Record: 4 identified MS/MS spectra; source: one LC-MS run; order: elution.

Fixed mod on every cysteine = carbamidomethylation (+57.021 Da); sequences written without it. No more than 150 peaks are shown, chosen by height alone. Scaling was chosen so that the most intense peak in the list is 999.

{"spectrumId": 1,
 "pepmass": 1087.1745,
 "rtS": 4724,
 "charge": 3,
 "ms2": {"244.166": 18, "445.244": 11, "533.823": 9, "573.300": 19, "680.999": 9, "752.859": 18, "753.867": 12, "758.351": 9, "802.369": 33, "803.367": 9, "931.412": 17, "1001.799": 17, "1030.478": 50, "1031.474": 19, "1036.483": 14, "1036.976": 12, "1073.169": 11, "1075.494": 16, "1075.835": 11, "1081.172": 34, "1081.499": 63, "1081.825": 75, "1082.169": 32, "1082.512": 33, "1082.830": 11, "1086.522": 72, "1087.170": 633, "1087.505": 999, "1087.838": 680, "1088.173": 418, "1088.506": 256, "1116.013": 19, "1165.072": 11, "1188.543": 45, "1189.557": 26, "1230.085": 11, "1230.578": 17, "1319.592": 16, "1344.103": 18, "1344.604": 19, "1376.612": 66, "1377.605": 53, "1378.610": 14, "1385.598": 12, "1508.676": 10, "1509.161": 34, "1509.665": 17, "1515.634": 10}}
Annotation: 244.17 = y2; 445.24 = y4; 573.30 = y5; 752.86 = y15 2+; 802.37 = y8; 803.37 = y8 iso1; 931.41 = y9; 1030.48 = b11; 1031.47 = b11 iso1; 1036.48 = b20 2+; 1036.98 = b20 2+ iso1; 1081.17 = precursor-H2O 3+; 1081.50 = precursor-H2O 3+ iso1; 1081.83 = precursor-H2O 3+ iso2; 1087.17 = precursor 3+; 1087.51 = precursor 3+ iso1; 1087.84 = precursor 3+ iso2; 1088.17 = precursor 3+ iso3; 1188.54 = y12; 1319.59 = y13; 1344.10 = b27 2+; 1344.60 = b27 2+ iso1; 1376.61 = y14; 1377.61 = y14 iso1; 1378.61 = y14 iso2; 1508.68 = b30 2+
Assignment: GSLGSQGAKDEPEEELQKGMGTVEGGDQSNPK - 0.90
PTMs: none
Monoisotopic mass: 3258.4946 Da
Protein match: Treacle protein (TCOF1, Q13428)
Species: Homo sapiens

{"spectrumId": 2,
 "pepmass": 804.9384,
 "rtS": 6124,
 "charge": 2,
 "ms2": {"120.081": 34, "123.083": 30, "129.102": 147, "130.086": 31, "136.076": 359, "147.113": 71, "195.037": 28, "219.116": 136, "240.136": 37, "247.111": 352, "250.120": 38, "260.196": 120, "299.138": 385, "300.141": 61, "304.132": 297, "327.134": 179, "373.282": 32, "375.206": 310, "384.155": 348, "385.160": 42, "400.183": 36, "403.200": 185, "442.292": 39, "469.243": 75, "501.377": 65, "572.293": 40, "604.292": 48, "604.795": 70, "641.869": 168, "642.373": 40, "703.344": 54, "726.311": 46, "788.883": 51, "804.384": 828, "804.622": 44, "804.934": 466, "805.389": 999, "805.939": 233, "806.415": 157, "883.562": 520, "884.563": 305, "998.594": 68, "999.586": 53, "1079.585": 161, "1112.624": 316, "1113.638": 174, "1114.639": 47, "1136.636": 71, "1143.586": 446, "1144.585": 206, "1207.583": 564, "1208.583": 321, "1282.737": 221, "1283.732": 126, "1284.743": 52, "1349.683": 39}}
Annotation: 129.10 = y1-H2O; 130.09 = y1-NH3; 136.08 = imm Y; 147.11 = y1; 260.20 = y2; 299.14 = a2; 300.14 = a2 iso1; 327.13 = b2; 373.28 = y3; 384.16 = b3; 385.16 = b3 iso1; 400.18 = int. GIND; 442.29 = y8 2+; 501.38 = y4; 641.87 = y12 2+; 642.37 = y12 2+ iso1; 726.31 = b6; 804.93 = precursor 2+; 883.56 = y8; 884.56 = y8 iso1; 998.59 = y9; 1112.62 = y10; 1282.74 = y12; 1283.73 = y12 iso1; 1284.74 = y12 iso2; 1349.68 = b12
Assignment: YYGINDPVADKLLK - 0.99
PTMs: none
Monoisotopic mass: 1607.8559 Da
Protein match: Pre-mRNA-splicing factor RBM22 (RBM22, Q9NW64)
Species: Homo sapiens

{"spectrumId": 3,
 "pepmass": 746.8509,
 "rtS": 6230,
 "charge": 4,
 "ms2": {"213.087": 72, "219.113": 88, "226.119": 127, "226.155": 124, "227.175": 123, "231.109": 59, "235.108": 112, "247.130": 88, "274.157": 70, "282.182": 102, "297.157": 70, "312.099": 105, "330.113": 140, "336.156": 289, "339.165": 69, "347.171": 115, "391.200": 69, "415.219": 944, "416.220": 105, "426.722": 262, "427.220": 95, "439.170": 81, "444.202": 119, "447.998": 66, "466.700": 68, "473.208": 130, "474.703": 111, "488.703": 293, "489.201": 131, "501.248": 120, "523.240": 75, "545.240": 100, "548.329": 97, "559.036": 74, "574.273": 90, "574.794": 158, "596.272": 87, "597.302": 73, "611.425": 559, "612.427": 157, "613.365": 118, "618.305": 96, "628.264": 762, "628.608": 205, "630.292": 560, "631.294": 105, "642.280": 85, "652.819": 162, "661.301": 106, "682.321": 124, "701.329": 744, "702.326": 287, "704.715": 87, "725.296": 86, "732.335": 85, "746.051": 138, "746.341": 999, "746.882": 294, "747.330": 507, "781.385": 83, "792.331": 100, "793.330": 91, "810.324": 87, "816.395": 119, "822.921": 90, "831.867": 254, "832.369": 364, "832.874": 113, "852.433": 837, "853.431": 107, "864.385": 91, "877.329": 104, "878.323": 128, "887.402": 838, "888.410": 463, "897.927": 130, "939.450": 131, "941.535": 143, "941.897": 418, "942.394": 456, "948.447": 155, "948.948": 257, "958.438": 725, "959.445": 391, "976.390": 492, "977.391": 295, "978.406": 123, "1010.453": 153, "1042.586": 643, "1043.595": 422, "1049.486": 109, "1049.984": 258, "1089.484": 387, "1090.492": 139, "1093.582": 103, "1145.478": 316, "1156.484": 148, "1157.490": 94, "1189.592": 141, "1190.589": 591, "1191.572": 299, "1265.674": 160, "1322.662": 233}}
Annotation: 297.16 = int. APQ; 347.17 = b7-NH3 2+; 391.20 = b8 2+; 426.72 = b9 2+; 427.22 = b9 2+ iso1; 444.20 = y6 2+; 501.25 = y3; 545.24 = y8 2+; 574.79 = b12 2+; 618.31 = b13 2+; 630.29 = y4; 631.29 = y4 iso1; 652.82 = b14-H2O 2+; 701.33 = y5; 702.33 = y5 iso1; 781.39 = b8; 816.40 = b17 2+; 831.87 = y13 2+; 832.37 = y13 2+ iso1; 832.87 = y13 2+ iso2; 852.43 = b9; 853.43 = b9 iso1; 887.40 = y6; 888.41 = y6 iso1; 897.93 = b18 2+; 939.45 = b19-H2O 2+; 948.45 = b19 2+; 948.95 = b19 2+ iso1; 958.44 = y7; 959.45 = y7 iso1; 1049.49 = b21 2+; 1049.98 = b21 2+ iso1; 1089.48 = y8; 1090.49 = y8 iso1; 1322.66 = b14
Assignment: KQSHAASAAPQASSPPDYTMAWAEYYR - 0.99
PTMs: none
Monoisotopic mass: 2983.3559 Da
Protein match: Far upstream element-binding protein 3 (FUBP3, Q96I24)
Species: Homo sapiens

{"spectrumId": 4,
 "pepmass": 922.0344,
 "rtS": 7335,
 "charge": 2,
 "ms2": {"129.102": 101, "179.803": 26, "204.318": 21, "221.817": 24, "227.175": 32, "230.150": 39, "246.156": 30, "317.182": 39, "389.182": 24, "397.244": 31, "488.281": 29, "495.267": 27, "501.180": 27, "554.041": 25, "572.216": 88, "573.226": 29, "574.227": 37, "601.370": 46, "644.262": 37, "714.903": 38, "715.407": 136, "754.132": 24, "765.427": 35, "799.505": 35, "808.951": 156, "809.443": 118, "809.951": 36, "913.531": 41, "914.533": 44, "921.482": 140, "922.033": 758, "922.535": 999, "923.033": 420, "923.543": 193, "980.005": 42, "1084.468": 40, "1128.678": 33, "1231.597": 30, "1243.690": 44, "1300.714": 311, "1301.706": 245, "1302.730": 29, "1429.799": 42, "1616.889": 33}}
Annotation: 227.18 = b2; 230.15 = int. TK; 246.16 = y2; 317.18 = int. STK; 397.24 = b4-H2O; 488.28 = y4; 601.37 = y5; 714.90 = y13 2+; 715.41 = b7; 765.43 = y14 2+; 799.51 = y7; 808.95 = y15 2+; 913.53 = precursor-NH3 2+; 914.53 = y8; 922.03 = precursor 2+; 922.54 = precursor 2+ iso1; 923.03 = precursor 2+ iso2; 1128.68 = y10; 1243.69 = y11; 1300.71 = y12; 1301.71 = y12 iso1; 1616.89 = y15
Assignment: LLSTKGDTLDVVLLEAR - 0.99
PTMs: none
Monoisotopic mass: 1842.0462 Da
Protein match: Transcription initiation factor TFIID subunit 3 (TAF3, Q5VWG9)
Species: Homo sapiens

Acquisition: Source species: Homo sapiens. The sample: strain: HEK293T; material: cells. The sample was digested using trypsin. These are HCD spectra.